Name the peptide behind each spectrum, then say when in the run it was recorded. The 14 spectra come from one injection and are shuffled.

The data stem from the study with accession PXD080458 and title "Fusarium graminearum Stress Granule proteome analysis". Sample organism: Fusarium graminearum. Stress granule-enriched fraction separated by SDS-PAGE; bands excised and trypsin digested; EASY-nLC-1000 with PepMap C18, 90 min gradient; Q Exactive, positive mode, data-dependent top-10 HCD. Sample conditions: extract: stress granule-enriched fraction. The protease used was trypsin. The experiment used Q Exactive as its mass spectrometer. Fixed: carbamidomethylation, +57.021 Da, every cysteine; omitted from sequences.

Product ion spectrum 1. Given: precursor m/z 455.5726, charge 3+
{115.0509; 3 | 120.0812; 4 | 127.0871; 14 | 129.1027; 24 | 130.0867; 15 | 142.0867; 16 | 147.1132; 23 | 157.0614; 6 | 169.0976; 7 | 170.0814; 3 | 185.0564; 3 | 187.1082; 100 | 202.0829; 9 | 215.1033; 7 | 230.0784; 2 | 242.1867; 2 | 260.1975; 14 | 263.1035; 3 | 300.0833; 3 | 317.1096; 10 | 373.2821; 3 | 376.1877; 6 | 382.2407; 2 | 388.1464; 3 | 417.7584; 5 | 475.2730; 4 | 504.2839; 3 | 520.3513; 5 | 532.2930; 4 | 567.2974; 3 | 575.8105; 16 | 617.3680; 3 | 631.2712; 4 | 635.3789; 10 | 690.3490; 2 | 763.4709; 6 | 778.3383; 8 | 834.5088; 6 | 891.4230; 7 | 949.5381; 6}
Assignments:
mz,ion
120.0812,imm. F
129.1027,y_1-H2O
130.0867,y_1-NH3
147.1132,y_1
187.1082,a_2
202.0829,int(SN)
215.1033,b_2
230.0784,int(ND)
242.1867,y_2-H2O
260.1975,y_2
263.1035,int(DF)
317.1096,int(SND)
373.2821,y_3
376.1877,int(DFI)
382.2407,y_6++
388.1464,int(SNDA)
417.7584,y_7++
475.2730,y_8++
504.2839,int(KDFI)
520.3513,y_4
532.2930,y_9++
567.2974,y_10-NH3++
575.8105,y_10++
617.3680,y_5-H2O
635.3789,y_5
763.4709,y_6
834.5088,y_7
949.5381,y_8
Best match: DVSNDAKDFILK
ID confidence: 99%
Elution time: 40.1 minutes

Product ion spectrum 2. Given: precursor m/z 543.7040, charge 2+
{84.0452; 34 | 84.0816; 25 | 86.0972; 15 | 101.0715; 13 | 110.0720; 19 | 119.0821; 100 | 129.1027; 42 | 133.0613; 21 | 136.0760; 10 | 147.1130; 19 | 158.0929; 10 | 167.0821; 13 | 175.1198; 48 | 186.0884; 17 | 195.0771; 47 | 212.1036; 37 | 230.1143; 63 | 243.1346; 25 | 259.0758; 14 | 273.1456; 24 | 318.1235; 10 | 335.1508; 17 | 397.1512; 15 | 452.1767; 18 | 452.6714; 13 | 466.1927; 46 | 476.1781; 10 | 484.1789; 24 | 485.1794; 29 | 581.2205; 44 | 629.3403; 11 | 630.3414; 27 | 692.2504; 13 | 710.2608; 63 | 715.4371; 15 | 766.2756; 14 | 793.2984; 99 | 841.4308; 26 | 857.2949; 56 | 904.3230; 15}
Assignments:
mz,ion
84.0452,imm. E-H2O
101.0715,imm. Q
158.0929,y_1-NH3
175.1198,y_1
212.1036,b_2-H2O
230.1143,b_2
318.1235,y_2-NH3
335.1508,y_2
466.1927,y_3
484.1789,y_7-H2O++
581.2205,y_4
692.2504,y_5-H2O
710.2608,y_5
793.2984,y_6-CH4SO
857.2949,y_6
Best match: TQM(ox)EDMCR
ID confidence: 99%
Elution time: 11.6 minutes

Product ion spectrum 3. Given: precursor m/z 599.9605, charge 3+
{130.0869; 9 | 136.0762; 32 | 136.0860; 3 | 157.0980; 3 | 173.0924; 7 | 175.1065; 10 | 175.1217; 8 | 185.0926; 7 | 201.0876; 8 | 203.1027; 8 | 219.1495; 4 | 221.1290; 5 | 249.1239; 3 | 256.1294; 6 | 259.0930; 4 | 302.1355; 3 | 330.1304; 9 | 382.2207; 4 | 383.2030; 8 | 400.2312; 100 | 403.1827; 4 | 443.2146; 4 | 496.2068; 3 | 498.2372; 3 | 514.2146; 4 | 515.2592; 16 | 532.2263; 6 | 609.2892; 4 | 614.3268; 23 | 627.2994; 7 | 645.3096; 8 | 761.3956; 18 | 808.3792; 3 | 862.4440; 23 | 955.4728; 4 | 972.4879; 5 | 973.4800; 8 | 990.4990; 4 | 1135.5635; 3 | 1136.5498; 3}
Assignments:
mz,ion
136.0762,imm. Y
173.0924,int(TA)
175.1065,a_2
175.1217,y_1
185.0926,b_2-H2O
201.0876,int(AE)
203.1027,b_2
221.1290,int(TF-CO)
249.1239,int(TF)
256.1294,b_3-H2O
259.0930,int(EE)
302.1355,int(TAE)
330.1304,int(AEE)
382.2207,y_3-H2O
383.2030,y_3-NH3
400.2312,y_3
403.1827,b_4
443.2146,int(AEEL)
498.2372,y_4-NH3
514.2146,b_5-H2O
515.2592,y_4
532.2263,b_5
614.3268,y_5
627.2994,b_6-H2O
645.3096,b_6
761.3956,y_6
808.3792,b_7
862.4440,y_7
972.4879,y_8-H2O
973.4800,y_8-NH3
990.4990,y_8
1135.5635,y_9-H2O
1136.5498,y_9-NH3
Best match: TTAEELYQTFVDPQR
ID confidence: 99%
Elution time: 55.2 minutes

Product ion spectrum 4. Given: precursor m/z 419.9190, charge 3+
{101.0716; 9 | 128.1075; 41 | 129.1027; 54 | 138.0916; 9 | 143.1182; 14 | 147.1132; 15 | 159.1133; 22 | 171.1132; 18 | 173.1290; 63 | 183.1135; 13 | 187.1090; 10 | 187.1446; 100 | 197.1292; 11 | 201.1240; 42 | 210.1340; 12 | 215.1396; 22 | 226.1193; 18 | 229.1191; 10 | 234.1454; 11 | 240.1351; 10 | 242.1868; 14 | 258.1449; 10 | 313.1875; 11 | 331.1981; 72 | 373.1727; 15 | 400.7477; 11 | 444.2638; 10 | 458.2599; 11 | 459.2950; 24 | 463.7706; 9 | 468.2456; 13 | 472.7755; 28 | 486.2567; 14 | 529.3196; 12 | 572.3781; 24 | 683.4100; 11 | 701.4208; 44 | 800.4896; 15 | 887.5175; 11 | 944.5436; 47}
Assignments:
mz,ion
129.1027,y_1-H2O
143.1182,int(LG-CO)
147.1132,y_1
159.1133,int(SV-CO)
171.1132,int(LG)
173.1290,a_2
183.1135,b_2-H2O
187.1090,int(SV)
187.1446,int(TL-CO)
197.1292,int(TL-H2O)
201.1240,b_2
215.1396,int(TL)
229.1191,int(VE)
234.1454,y_2
240.1351,int(LGS-H2O)
242.1868,int(LK)
258.1449,int(LGS)
313.1875,y_3-H2O
331.1981,y_3
373.1727,int(GSVE)
400.7477,y_7++
444.2638,y_8++
458.2599,b_5
459.2950,y_4
463.7706,y_9-H2O++
472.7755,y_9++
529.3196,y_10++
572.3781,y_5
683.4100,y_6-H2O
701.4208,y_6
800.4896,y_7
887.5175,y_8
944.5436,y_9
Best match: VTLGSVELKPSK
ID confidence: 99%
Elution time: 32.9 minutes

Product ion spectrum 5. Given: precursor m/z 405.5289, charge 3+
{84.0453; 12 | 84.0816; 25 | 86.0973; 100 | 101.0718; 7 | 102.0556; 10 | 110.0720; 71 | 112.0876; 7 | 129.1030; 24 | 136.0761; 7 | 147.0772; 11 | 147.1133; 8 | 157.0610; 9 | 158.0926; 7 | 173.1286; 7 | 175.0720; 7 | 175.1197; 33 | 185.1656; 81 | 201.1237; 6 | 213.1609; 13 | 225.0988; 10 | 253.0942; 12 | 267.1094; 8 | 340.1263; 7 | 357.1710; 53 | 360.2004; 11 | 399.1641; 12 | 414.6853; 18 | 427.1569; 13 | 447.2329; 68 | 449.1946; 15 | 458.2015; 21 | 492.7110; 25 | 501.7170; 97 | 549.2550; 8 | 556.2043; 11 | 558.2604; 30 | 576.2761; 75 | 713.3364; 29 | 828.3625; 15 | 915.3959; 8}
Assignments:
mz,ion
84.0453,imm. E-H2O
86.0973,imm. L/I
101.0718,imm. Q
102.0556,imm. E
110.0720,imm. H
112.0876,imm. R-NH3
147.0772,int(SS-CO)
157.0610,int(SS-H2O)
158.0926,y_1-NH3
173.1286,int(LS-CO)
175.0720,int(SS)
175.1197,y_1
185.1656,a_2
201.1237,int(LS)
213.1609,b_2
225.0988,int(DH-CO)
253.0942,int(DH)
267.1094,int(HE)
340.1263,int(SDH)
357.1710,y_6++
360.2004,y_3
414.6853,y_7++
427.1569,int(SSDH)
447.2329,y_4
449.1946,y_8-H2O++
458.2015,y_8++
492.7110,y_9-H2O++
501.7170,y_9++
549.2550,y_10-H2O++
558.2604,y_10++
576.2761,y_5
713.3364,y_6
828.3625,y_7
915.3959,y_8
Best match: VLSSDHESGQR
ID confidence: 99%
Elution time: 9.8 minutes

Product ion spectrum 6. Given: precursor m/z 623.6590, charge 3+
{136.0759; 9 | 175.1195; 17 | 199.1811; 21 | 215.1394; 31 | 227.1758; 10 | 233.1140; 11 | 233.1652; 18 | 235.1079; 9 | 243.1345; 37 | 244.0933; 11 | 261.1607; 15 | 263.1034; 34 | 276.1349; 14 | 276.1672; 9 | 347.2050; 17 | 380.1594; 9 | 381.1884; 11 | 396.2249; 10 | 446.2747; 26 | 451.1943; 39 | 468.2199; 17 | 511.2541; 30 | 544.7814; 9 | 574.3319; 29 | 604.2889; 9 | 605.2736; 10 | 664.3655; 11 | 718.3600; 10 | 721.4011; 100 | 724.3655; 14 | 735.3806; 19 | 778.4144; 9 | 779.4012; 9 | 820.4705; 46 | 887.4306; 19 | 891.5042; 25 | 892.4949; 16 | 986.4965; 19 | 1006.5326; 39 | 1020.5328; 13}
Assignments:
mz,ion
175.1195,y_1
244.0933,int(QD)
276.1349,int(FQ)
276.1672,y_2
347.2050,y_3
380.1594,b_4-NH3
396.2249,int(PGLQ)
446.2747,y_4
451.1943,b_5-NH3
468.2199,b_5
511.2541,int(PGLQD)
574.3319,y_5
604.2889,b_7-H2O
605.2736,b_7-NH3
718.3600,b_8-NH3
721.4011,y_6
735.3806,b_8
820.4705,y_7
891.5042,y_8
1006.5326,y_9
Best match: QGPNAPGLQDAVFQVATR
ID confidence: 99%
Elution time: 49.3 minutes

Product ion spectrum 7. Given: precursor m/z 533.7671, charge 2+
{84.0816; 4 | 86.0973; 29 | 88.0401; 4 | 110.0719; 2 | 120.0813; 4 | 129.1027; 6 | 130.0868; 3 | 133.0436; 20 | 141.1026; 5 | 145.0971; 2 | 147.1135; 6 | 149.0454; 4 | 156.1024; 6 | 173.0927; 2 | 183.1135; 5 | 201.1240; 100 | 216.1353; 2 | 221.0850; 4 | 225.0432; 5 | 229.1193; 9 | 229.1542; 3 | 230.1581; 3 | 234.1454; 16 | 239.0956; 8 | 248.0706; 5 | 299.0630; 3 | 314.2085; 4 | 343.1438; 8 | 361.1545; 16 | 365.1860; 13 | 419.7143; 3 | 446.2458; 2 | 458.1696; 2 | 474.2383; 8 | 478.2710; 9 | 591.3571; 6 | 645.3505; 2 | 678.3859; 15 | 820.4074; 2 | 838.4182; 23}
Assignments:
mz,ion
84.0816,imm. K-NH3
86.0973,imm. L/I
88.0401,a_1
129.1027,y_1-H2O
130.0868,y_1-NH3
133.0436,imm. C(cam)
147.1135,y_1
201.1240,a_2
216.1353,y_2-H2O
229.1193,b_2
234.1454,y_2
248.0706,int(CS)
314.2085,int(SLL)
361.1545,a_3
365.1860,y_3
419.7143,y_7++
458.1696,b_4-H2O
474.2383,int(ICSL)
478.2710,y_4
591.3571,y_5
678.3859,y_6
820.4074,y_7-H2O
838.4182,y_7
Best match: DICSLLMSK
ID confidence: 99%
Elution time: 48.9 minutes

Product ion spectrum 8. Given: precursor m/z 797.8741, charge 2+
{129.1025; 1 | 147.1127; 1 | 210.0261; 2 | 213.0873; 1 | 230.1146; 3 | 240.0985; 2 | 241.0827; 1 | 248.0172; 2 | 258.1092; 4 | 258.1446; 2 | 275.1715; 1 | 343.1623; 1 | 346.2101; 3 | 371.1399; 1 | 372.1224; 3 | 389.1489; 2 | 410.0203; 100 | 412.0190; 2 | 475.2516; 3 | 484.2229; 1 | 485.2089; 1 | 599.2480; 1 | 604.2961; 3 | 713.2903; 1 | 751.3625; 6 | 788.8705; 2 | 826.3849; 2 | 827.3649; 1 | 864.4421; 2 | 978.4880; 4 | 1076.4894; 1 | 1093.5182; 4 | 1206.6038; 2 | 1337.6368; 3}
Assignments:
mz,ion
129.1025,y_1-H2O
147.1127,y_1
230.1146,a_2
240.0985,b_2-H2O
241.0827,b_2-NH3
258.1092,b_2
258.1446,y_2-NH3
275.1715,y_2
343.1623,int(LDN)
346.2101,y_3
371.1399,b_3-H2O
372.1224,b_3-NH3
389.1489,b_3
475.2516,y_4
484.2229,b_4-H2O
485.2089,b_4-NH3
599.2480,b_5-H2O
604.2961,y_5
713.2903,b_6-H2O
751.3625,y_6
788.8705,precursor-H2O++
826.3849,b_7-H2O
827.3649,b_7-NH3
864.4421,y_7
978.4880,y_8
1076.4894,y_9-NH3
1093.5182,y_9
1206.6038,y_10
1337.6368,y_11
Best match: QEMLDNIFEEAQK
ID confidence: 99%
Elution time: 51.2 minutes

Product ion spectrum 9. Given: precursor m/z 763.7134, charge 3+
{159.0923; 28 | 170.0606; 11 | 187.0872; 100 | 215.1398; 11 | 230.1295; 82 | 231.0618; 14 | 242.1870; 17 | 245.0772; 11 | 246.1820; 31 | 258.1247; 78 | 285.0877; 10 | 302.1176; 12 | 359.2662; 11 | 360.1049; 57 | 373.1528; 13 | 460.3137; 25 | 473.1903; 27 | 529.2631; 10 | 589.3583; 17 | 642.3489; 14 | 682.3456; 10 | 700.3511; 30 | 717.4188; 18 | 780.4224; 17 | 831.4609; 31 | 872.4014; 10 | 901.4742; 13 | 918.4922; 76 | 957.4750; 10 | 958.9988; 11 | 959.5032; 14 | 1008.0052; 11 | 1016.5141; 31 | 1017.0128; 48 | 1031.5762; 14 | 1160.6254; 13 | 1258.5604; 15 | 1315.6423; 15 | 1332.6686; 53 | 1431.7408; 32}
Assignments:
mz,ion
159.0923,imm. W
215.1398,int(TI)
230.1295,a_2
231.0618,int(DD)
242.1870,int(LK)
245.0772,int(DE)
246.1820,y_2
258.1247,b_2
302.1176,int(WD)
359.2662,y_3
360.1049,int(DDE)
373.1528,b_3
460.3137,y_4
473.1903,int(DDEL)
589.3583,y_5
717.4188,y_6
780.4224,y_14++
831.4609,y_7
918.4922,y_8
957.4750,b_8
958.9988,y_17++
959.5032,y_17++ iso1
1008.0052,y_18-NH3++
1016.5141,y_18++
1017.0128,y_18++ iso1
1031.5762,y_9
1160.6254,y_10
1258.5604,b_11
1315.6423,y_12-NH3
1332.6686,y_12
1431.7408,y_13
Best match: AWDDELKVGDELSNQETIVK
ID confidence: 99%
Elution time: 47.7 minutes

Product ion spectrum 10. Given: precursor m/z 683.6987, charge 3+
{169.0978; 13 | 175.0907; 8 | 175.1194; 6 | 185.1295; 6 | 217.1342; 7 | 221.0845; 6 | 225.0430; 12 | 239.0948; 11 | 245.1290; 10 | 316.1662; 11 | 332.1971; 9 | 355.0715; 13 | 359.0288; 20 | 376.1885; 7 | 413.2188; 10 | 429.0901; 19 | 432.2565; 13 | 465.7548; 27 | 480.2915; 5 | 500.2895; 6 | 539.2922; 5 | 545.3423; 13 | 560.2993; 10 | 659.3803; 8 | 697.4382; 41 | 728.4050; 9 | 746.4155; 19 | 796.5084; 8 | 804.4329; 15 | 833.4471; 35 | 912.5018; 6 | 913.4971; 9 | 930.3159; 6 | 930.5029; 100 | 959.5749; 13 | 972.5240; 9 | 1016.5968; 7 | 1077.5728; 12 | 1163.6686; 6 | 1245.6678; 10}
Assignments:
mz,ion
169.0978,int(PA)
175.1194,y_1
185.1295,b_2
217.1342,int(PF-CO)
245.1290,int(PF)
316.1662,int(FPA)
332.1971,b_3
376.1885,int(FLD)
413.2188,int(PFPA)
432.2565,y_4
465.7548,y_9++
539.2922,y_10++
545.3423,y_5
560.2993,b_5
659.3803,y_6
728.4050,y_7-H2O
746.4155,y_7
804.4329,b_7
833.4471,y_8
912.5018,y_9-H2O
930.5029,y_9
972.5240,b_9
1077.5728,y_10
1245.6678,y_12
Best match: LAFLDPFPAFPSSNLSGLR
ID confidence: 99%
Elution time: 71.8 minutes

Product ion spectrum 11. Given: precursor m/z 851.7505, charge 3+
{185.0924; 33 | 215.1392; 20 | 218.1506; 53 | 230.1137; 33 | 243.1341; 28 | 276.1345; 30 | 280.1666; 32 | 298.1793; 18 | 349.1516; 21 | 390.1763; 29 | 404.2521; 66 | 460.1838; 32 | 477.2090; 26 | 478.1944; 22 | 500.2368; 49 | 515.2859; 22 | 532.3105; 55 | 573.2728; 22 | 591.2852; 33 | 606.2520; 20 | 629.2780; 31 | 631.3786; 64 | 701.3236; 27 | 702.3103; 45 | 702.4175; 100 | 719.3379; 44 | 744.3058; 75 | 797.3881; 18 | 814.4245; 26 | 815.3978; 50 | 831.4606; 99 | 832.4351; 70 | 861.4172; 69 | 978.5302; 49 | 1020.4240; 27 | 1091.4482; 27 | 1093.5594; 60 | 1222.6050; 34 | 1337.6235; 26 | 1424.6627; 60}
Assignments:
mz,ion
185.0924,int(PS)
215.1392,a_2
218.1506,y_2
243.1341,b_2
276.1345,int(FQ)
280.1666,int(IPS-H2O)
298.1793,int(IPS)
349.1516,int(SNF)
390.1763,int(NFQ)
404.2521,y_4
477.2090,int(SNFQ)
478.1944,int(ESNF)
500.2368,int(PSLSD)
515.2859,y_5-NH3
532.3105,y_5
573.2728,b_5-H2O
591.2852,b_5
629.2780,int(PSLSDE)
631.3786,y_6
701.3236,b_6-H2O
702.3103,b_6-NH3
702.4175,y_7
719.3379,b_6
815.3978,b_7-NH3
831.4606,y_8
861.4172,y_16++
978.5302,y_9
1093.5594,y_10
1222.6050,y_11
1337.6235,y_12
1424.6627,y_13
Best match: IESNFQIPSLSDEDFEAVQSVAK
ID confidence: 99%
Elution time: 58.7 minutes

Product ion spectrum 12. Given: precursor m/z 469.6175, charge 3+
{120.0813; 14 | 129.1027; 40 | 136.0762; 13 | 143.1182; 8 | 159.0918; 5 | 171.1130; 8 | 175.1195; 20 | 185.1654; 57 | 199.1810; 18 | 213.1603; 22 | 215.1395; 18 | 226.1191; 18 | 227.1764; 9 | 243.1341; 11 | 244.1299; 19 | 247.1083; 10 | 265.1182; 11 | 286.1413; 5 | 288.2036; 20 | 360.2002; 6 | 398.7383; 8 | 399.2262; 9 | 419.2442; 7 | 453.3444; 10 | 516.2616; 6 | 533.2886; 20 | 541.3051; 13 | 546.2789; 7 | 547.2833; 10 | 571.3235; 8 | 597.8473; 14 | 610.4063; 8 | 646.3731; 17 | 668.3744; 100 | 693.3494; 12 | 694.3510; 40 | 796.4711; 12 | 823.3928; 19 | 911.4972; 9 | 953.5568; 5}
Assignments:
mz,ion
143.1182,int(LG-CO)
171.1130,int(LG)
175.1195,y_1
185.1654,a_2
213.1603,b_2
215.1395,int(EL-CO)
243.1341,int(EL)
244.1299,int(DK)
286.1413,int(GLD)
288.2036,y_2
398.7383,y_7++
399.2262,int(LGLD)
541.3051,y_10++
571.3235,y_5
597.8473,y_11++
668.3744,y_6
796.4711,y_7
911.4972,y_8
Best match: IVLGLDKPGPELR
ID confidence: 99%
Elution time: 39.8 minutes

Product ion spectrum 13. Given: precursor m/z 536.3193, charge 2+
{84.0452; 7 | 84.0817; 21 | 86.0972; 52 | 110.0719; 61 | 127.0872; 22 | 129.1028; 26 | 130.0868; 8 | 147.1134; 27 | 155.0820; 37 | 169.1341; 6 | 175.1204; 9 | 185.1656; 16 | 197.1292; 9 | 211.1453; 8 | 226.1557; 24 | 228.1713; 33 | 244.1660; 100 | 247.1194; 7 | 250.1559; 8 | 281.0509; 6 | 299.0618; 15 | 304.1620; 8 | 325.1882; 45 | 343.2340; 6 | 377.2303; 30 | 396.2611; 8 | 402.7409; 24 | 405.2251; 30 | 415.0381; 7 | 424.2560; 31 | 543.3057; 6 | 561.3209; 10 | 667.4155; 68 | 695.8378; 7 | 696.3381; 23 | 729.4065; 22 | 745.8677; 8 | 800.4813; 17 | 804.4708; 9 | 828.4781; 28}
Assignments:
mz,ion
84.0452,imm. Q-NH3
84.0817,imm. K-NH3
86.0972,imm. L/I
110.0719,imm. H
127.0872,a_2
129.1028,y_1-H2O
130.0868,y_1-NH3
147.1134,y_1
155.0820,b_2
169.1341,int(PV-CO)
197.1292,int(PV)
211.1453,int(PL)
226.1557,y_2-H2O
244.1660,y_2
250.1559,b_3-H2O
325.1882,int(PVQ)
343.2340,y_3
377.2303,a_4
402.7409,y_7++
405.2251,b_4
424.2560,int(PVQV)
667.4155,y_6
729.4065,b_7
800.4813,a_8
804.4708,y_7
828.4781,b_8
Best match: GPLHPVQVPK
ID confidence: 99%
Elution time: 26.2 minutes

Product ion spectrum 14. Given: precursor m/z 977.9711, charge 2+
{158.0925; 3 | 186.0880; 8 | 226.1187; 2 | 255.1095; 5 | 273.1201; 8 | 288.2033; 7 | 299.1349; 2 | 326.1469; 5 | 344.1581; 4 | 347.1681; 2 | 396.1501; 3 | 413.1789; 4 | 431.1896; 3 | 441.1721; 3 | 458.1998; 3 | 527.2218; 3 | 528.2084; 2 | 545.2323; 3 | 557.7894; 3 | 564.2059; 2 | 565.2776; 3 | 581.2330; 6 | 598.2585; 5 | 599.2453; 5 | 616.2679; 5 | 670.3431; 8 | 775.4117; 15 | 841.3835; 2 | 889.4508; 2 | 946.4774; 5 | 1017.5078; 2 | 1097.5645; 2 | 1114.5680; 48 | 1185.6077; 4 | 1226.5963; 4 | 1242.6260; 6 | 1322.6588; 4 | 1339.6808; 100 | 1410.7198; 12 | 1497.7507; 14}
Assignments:
mz,ion
158.0925,a_2
186.0880,b_2
226.1187,int(APG)
255.1095,b_3-H2O
273.1201,b_3
288.2033,y_2
344.1581,int(ASGQ)
441.1721,b_5-NH3
458.1998,b_5
527.2218,b_6-H2O
528.2084,b_6-NH3
545.2323,b_6
557.7894,y_10++
598.2585,b_7-H2O
599.2453,b_7-NH3
616.2679,b_7
670.3431,y_13++
775.4117,y_6
841.3835,b_10
889.4508,y_7
946.4774,y_8
1017.5078,y_9
1114.5680,y_10
1185.6077,y_11
1242.6260,y_12
1322.6588,y_13-NH3
1339.6808,y_13
1410.7198,y_14
1497.7507,y_15
Best match: NASGQSAPGAPAGNPFQDRI
ID confidence: 99%
Elution time: 40.4 minutes